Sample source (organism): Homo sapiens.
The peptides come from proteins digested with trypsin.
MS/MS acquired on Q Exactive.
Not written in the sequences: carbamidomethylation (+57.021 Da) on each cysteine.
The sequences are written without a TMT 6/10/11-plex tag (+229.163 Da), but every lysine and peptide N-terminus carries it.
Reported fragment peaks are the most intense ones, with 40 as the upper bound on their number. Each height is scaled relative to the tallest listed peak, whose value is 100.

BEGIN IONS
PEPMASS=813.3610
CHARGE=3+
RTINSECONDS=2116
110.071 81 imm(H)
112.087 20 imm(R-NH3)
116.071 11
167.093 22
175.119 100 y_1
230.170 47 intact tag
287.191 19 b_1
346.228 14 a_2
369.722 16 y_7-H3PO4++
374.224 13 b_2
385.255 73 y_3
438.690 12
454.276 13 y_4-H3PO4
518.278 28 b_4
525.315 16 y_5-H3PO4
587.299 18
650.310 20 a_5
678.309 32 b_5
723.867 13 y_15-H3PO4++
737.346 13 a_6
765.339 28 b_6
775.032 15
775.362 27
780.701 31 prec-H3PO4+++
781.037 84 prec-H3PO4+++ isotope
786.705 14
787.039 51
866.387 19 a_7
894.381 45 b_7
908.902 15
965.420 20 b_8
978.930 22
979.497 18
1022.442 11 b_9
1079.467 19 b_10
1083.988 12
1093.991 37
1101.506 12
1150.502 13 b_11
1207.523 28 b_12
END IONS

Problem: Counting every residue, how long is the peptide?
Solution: Length: 22 residues.

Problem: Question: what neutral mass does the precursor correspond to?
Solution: 2437.061 Da [(m/z − 1.00728) × 3].

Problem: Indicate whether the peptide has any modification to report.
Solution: Yes, it bears phosphorylation on S19.

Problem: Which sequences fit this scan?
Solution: {"GSSGCSEAGGAGHEEGRAS[+79.9663]PLR": 0.99}

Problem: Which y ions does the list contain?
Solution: y1 and y3.

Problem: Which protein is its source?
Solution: (E3-independent) E2 ubiquitin-conjugating enzyme (UBE2O, Q9C0C9), residues 97 to 118.

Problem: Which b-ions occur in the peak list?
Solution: b1, b2, b4, b5, b6, b7, b8, b9, b10, b11 and b12.

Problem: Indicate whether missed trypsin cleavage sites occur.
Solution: Yes: after R17 (1 in all).